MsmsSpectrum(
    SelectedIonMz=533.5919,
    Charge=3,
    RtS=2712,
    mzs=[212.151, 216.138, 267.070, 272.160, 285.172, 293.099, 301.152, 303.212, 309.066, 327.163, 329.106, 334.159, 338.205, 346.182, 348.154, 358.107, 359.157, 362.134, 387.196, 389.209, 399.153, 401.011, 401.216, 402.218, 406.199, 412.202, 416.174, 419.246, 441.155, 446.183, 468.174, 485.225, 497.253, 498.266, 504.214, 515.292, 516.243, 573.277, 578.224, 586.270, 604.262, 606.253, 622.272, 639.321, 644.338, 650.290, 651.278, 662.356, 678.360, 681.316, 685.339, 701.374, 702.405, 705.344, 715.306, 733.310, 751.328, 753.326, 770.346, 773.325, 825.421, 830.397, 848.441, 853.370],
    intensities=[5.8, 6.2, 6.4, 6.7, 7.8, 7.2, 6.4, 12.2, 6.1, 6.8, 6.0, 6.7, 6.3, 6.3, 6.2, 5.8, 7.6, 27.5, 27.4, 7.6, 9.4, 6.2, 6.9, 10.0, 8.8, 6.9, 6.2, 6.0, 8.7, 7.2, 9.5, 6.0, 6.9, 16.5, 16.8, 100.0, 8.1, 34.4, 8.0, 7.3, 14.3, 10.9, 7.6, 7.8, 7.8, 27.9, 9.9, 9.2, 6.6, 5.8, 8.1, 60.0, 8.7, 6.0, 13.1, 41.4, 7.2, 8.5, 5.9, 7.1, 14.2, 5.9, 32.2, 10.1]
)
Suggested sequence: KDDGSFTFWPDRK, 0.99
Theoretical neutral mass: 1597.7525 Da | Precursor mass error: +0.9 ppm | Intensity explained: 41% | Protein: Uncharacterized protein (LOC116042790, A0A8C9WZR1) | Stretches of unproven order: K1-D3, S5-F6, P10-D11, R12-K13
Peaks accounted for: a2 (216.14), y2 (303.21), b3 (359.16), b4-NH3 (399.15), y3-NH3 (401.22), b4 (416.17), y4-NH3 (498.27), y4 (515.29), b6 (650.29), y5 (701.37), b7-H2O (733.31), b7 (751.33), y6 (848.44)

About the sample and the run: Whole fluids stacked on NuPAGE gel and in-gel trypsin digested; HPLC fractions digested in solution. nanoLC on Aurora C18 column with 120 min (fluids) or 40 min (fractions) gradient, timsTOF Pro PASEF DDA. The proteins were cleaved with trypsin. Instrument for these spectra: timsTOF Pro.